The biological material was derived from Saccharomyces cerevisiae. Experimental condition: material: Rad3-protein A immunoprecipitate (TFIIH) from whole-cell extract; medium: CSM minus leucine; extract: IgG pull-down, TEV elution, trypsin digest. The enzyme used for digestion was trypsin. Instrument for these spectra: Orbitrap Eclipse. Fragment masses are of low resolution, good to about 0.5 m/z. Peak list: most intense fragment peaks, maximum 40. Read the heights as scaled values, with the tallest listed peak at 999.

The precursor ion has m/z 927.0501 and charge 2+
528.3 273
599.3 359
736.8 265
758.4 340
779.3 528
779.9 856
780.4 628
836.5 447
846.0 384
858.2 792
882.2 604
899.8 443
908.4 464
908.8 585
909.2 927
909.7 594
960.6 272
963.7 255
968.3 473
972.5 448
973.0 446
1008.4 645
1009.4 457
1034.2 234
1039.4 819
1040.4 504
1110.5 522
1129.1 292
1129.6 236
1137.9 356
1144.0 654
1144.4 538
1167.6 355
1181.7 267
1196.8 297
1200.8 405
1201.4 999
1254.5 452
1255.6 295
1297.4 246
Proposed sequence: [Myristoyl]-GLFASKLFSNLFGNK
Probability correct: 0.40
Fragment assignments: {"b3": 528.3, "b4": 599.3, "y13 2+": 736.8, "y7": 779.3, "y9": 1039.4, "y9 M+1": 1040.4, "y10": 1167.6, "y11": 1254.5, "y11 M+1": 1255.6}